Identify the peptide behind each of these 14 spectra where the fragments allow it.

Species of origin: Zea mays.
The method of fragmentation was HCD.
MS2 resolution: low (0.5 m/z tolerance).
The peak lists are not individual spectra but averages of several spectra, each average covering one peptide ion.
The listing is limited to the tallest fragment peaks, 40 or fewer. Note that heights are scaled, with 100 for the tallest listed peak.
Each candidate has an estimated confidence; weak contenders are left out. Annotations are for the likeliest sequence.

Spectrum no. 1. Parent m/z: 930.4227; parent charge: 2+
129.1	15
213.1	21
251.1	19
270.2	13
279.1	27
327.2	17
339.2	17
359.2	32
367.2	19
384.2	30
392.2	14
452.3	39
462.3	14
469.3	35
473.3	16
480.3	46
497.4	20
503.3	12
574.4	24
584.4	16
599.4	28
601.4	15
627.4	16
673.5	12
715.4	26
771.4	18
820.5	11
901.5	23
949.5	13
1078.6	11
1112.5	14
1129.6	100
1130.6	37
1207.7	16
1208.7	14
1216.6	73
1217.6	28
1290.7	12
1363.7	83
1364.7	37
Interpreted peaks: y3+ 359.2 | y4+ 473.3 | y5+ 601.4 | y6+ 715.4 | y7+ 901.5 | y9+ 1129.6 | y10+ 1216.6 | y11+ 1363.7 | b3+ 270.2 | b4+ 384.2 | b5+ 497.4 | y5-NH3+ 584.4 | y9-NH3+ 1112.5 | y11-H2O++ 673.5 | b4-NH3+ 367.2 | b5-NH3+ 480.3 | b6-NH3+ 627.4 | a5+ 469.3 | y9+ isotope 1130.6 | y10+ isotope 1217.6 | y11+ isotope 1364.7
Rank 1: GPDNIFSPMWNQNPDK
Match probability: 99%
Next best: none in contention
Matched intensity: 67%; Order taken from the database: G1-D3, P8-M9, P14-K16

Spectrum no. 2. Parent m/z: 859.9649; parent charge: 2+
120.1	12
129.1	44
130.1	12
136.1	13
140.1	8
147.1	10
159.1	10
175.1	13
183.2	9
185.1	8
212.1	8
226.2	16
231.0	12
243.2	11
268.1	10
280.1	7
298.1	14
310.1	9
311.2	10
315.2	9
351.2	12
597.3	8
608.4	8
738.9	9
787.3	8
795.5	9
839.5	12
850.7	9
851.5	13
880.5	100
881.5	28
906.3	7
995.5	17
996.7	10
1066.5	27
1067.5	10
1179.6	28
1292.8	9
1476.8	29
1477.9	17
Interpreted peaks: y1+ 175.1 | y7+ 880.5 | y8+ 995.5 | y9+ 1066.5 | y10+ 1179.6 | y11+ 1292.8 | y13+ 1476.8 | y13++ 738.9 | b2+ 243.2 | b8+ 839.5 | b2-NH3+ 226.2 | Imm-F 120.1 | y7+ isotope 881.5 | y9+ isotope 1067.5 | y13+ isotope 1477.9
Rank 1: KNPSLLADPNLSFFR
Match probability: 99%
Next best: none in contention
Matched intensity: 55%; Order taken from the database: K1-N2, P3-S4, P9-F14

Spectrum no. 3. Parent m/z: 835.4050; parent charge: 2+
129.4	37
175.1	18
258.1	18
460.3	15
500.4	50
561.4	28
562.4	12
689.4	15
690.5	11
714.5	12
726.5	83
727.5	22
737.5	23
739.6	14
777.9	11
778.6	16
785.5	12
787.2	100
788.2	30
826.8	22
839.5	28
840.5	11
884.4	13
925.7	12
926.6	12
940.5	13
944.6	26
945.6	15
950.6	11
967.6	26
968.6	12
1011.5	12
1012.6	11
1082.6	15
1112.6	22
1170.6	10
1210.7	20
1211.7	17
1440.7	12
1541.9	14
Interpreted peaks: y1+ 175.1 | y4+ 500.4 | y6+ 726.5 | y7+ 839.5 | y8+ 967.6 | y9+ 1082.6 | y10+ 1210.7 | y12+ 1440.7 | y13+ 1541.9 | b4+ 460.3 | b8+ 944.6 | b10+ 1170.6 | y8-NH3+ 950.6 | b8-H2O+ 926.6 | prec-H2O++ 826.8 | y6+ isotope 727.5 | y7+ isotope 840.5 | b8+ isotope 945.6 | y8+ isotope 968.6 | y10+ isotope 1211.7
Rank 1: KTDDQDQLPEPVER
Match probability: 99%
Next best: none in contention
Matched intensity: 51%; Order taken from the database: P9-E10, P11-E13

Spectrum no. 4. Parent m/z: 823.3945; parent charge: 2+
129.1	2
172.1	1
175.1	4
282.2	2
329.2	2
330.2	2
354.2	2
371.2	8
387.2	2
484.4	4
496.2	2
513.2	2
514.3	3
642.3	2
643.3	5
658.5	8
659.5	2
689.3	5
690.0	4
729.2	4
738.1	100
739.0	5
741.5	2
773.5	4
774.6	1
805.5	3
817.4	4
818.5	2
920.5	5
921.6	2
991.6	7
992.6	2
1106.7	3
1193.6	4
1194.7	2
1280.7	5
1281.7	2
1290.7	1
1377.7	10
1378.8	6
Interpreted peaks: y1+ 175.1 | y3+ 371.2 | y6+ 658.5 | y7+ 773.5 | y8+ 920.5 | y9+ 991.6 | y10+ 1106.7 | y11+ 1193.6 | y12+ 1280.7 | y13+ 1377.7 | y13++ 689.3 | y14++ 738.1 | b2+ 172.1 | y6+ isotope 659.5 | y7+ isotope 774.6 | y8+ isotope 921.6 | y9+ isotope 992.6 | y11+ isotope 1194.7 | y12+ isotope 1281.7 | y13+ isotope 1378.8
Rank 1: GNPPSSDAFDSTVPVR
Match probability: 99%
Next best: none in contention
Matched intensity: 78%; Order taken from the database: G1-N2, S11-V13, P14-V15

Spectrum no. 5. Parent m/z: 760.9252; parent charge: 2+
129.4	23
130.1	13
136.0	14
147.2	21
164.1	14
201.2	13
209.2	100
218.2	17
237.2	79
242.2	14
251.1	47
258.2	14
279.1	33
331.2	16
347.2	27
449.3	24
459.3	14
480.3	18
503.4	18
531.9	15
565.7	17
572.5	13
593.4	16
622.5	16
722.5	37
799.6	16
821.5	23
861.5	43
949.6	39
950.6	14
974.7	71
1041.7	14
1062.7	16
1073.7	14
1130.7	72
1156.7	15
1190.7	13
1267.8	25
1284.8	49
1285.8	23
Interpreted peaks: y1+ 147.2 | y2+ 218.2 | y3+ 331.2 | y4+ 459.3 | y5+ 572.5 | y7+ 799.6 | y9+ 1041.7 | y10+ 1156.7 | y11+ 1284.8 | b2+ 237.2 | b4+ 480.3 | b5+ 593.4 | b6+ 722.5 | b7+ 821.5 | b8+ 949.6 | b9+ 1062.7 | b9++ 531.9 | b10+ 1190.7 | y2-NH3+ 201.2 | y11-NH3+ 1267.8 | b3-H2O+ 347.2 | a2+ 209.2 | b8+ isotope 950.6
Rank 1: HVQDLEVQLQLAK
Match probability: 99%
Next best: none in contention
Matched intensity: 57%; Order taken from the database: H1-V2

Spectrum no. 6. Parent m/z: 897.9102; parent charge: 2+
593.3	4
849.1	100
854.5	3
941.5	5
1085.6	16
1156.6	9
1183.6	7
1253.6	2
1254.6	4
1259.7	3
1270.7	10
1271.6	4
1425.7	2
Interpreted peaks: y5+ 593.3 | y12+ 1183.6 | y13+ 1254.6 | b14+ 1259.7 | y9-H3PO4+ 854.5 | y10-H3PO4+ 941.5 | y12-H3PO4+ 1085.6 | y13-H3PO4+ 1156.6 | y14-H3PO4+ 1270.7 | b16-H3PO4+ 1425.7 | prec-H3PO4++ 849.1 | y14-H3PO4+ isotope 1271.6
Rank 1: KQGLNAGSSSSANGPS[Phospho]PR
Match probability: 85%
Next best: none in contention
Matched intensity: 99%; Order taken from the database: K1-N5, G7-N13, P15-R18

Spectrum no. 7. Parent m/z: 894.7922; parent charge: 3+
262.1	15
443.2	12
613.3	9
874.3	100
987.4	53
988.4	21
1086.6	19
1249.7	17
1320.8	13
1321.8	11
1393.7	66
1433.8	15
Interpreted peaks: y2+ 262.1 | y8+ 874.3 | y9+ 987.4 | y10+ 1086.6 | b14+ 1320.8 | y11+ or b13+ 1249.7 | b15+ or y13+ 1433.8 | y9+ isotope 988.4 | b14+ isotope 1321.8
Rank 1: ISAQGLEHAIAGTALYVLGPDDDLDK
Match probability: 90%
Next best: none in contention
Matched intensity: 75%; Order taken from the database: I1-A14, L15-Y16, G19-L24, D25-K26

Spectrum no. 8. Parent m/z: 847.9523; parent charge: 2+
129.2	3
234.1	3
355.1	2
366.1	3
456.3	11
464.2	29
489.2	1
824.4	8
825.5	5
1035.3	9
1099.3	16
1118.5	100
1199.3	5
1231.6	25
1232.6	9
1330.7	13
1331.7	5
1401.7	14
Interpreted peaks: y12+ 1118.5 | y13+ 1231.6 | y14+ 1330.7 | y15+ 1401.7 | b5+ 464.2 | y13+ isotope 1232.6 | y14+ isotope 1331.7
Rank 1: HGVAVIPGSASGGPGYIR
Match probability: 90%
Next best: none in contention
Matched intensity: 75%; Order taken from the database: H1-V3, P7-R18

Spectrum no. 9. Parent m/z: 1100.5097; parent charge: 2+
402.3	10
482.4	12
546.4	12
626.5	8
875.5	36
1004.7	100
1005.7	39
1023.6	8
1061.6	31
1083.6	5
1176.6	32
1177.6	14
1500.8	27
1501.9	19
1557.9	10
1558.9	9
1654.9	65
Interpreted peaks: y3+ 402.3 | y8+ 875.5 | y10+ 1061.6 | y11+ 1176.6 | y15+ 1500.8 | y16+ 1557.9 | y17+ 1654.9 | b6+ 546.4 | b7-NH3+ 626.5 | y11+ isotope 1177.6 | y15+ isotope 1501.9 | y16+ isotope 1558.9
Rank 1: GAVM[Oxidation]GNPGPGAVDADVGMDAVQR
Match probability: 90%
Next best: none in contention
Matched intensity: 63%; Order taken from the database: G1-N6, P9-V12, A14-D15, V16-A20, V21-R23

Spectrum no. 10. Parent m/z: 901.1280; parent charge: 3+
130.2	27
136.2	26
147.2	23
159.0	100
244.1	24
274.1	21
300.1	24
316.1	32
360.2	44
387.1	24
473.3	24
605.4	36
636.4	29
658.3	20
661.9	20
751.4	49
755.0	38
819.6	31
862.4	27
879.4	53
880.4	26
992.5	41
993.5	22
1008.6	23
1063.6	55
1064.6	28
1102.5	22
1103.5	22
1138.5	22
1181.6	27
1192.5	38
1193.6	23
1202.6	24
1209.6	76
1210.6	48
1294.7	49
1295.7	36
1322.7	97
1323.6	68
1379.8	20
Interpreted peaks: y1+ 147.2 | y3+ 360.2 | y4+ 473.3 | y5+ 636.4 | y6+ 751.4 | y7+ 880.4 | y8+ 993.5 | y10+ 1193.6 | y11+ 1379.8 | b6+ 658.3 | b10+ 1138.5 | b11+ 1209.6 | b11++ 605.4 | b12++ 661.9 | b13++ 755.0 | b14++ 819.6 | y7-H2O+ 862.4 | a11+ 1181.6 | b12+ or y22++ 1322.7 | Imm-Y 136.2 | b11+ isotope 1210.6
Rank 1: GTMVIRPYGYAIWEAIQ[Deamidated]DYLNVK
Match probability: 99%
Next best: none in contention
Matched intensity: 50%; Order taken from the database: G1-R6, P7-Y10, N21-V22

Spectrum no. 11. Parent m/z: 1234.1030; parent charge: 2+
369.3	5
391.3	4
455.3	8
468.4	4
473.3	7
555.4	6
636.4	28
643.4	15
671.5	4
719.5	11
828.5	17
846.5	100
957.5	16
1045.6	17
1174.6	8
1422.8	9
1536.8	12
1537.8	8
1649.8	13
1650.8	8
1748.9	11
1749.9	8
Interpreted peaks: y6+ 636.4 | y8+ 846.5 | y11+ 1174.6 | y13+ 1422.8 | y14+ 1536.8 | y15+ 1649.8 | y16+ 1748.9 | b7+ 719.5 | y8-H2O+ 828.5 | y9-NH3+ 957.5 | y10+ or b10+ 1045.6 | y14+ isotope 1537.8 | y15+ isotope 1650.8 | y16+ isotope 1749.9
Rank 1: FSSNLAVVLNTFEAQPLSDDDGK
Match probability: 90%
Next best: none in contention
Matched intensity: 83%; Order taken from the database: F1-V7, T11-F12, E13-Q15, P16-L17, S18-K23

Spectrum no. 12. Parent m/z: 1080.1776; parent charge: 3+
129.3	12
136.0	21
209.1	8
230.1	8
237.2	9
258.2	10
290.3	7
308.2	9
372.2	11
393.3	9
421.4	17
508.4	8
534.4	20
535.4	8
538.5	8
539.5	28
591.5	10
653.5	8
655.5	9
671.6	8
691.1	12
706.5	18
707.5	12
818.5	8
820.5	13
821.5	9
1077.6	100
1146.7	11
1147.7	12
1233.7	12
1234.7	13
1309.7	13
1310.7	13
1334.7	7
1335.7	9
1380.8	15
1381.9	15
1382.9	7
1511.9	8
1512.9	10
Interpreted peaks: y4+ 508.4 | y6+ 706.5 | y7+ 820.5 | y9+ 1077.6 | y11+ 1233.7 | y12+ 1334.7 | b2+ 237.2 | b3+ 308.2 | b4+ 421.4 | b5+ 534.4 | b6+ 591.5 | b12+ 1147.7 | b15+ 1512.9 | y1-H2O+ 129.3 | b3-H2O+ 290.3 | a2+ 209.1 | a4+ 393.3 | a9+ 818.5 | b5+ isotope 535.4 | y7+ isotope 821.5
Rank 1: HVAIIGPSAN[Deamidated]DAYAMGGDYTGVPC[Carbamidomethyl]NPTTFLK
Match probability: 98%
Next best: none in contention
Matched intensity: 56%; Order taken from the database: H1-V2, P7-A12, Y13-M15, G16-Y19, G21-V22, P23-C24, P26-T27, T28-K31

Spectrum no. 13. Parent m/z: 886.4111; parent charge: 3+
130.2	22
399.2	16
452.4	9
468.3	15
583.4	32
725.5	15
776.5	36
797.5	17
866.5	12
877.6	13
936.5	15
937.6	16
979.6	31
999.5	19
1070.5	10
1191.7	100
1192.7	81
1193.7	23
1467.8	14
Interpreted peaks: y8+ 979.6 | y10+ 1191.7 | b8+ 776.5 | b9+ 936.5 | y1-NH3+ 130.2 | y4-NH3+ 399.2 | b5-NH3+ 452.4 | y10+ isotope 1192.7
Rank 1: GPEGKPPLC[Carbamidomethyl]DADDNPDDVWYVGLK
Match probability: 60%
Next best: none in contention

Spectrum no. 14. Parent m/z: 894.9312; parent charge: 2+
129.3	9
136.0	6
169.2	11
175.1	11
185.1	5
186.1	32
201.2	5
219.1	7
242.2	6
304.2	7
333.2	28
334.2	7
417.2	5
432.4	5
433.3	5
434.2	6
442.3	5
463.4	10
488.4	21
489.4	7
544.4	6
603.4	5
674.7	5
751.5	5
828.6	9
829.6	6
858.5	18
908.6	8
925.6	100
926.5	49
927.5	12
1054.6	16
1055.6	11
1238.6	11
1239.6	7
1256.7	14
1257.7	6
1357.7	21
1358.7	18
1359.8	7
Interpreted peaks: y1+ 175.1 | y2+ 304.2 | y3+ 417.2 | y4+ 488.4 | y5+ 603.4 | y7+ 828.6 | y8+ 925.6 | y8++ 463.4 | y9+ 1054.6 | y10+ 1256.7 | y11+ 1357.7 | b2+ 186.1 | b3+ 333.2 | b4+ 432.4 | y8-NH3+ 908.6 | y10-H2O+ 1238.6 | b2-NH3+ 169.2 | y4+ isotope 489.4 | y7+ isotope 829.6 | y8+ isotope 926.5 | y9+ isotope 1055.6 | y10+ isotope 1257.7 | y11+ isotope 1358.7
Rank 1: GQFVTW[Oxidation]EPPQDAIER
Match probability: 99%
Next best: none in contention
Matched intensity: 77%; Order taken from the database: G1-Q2, P9-Q10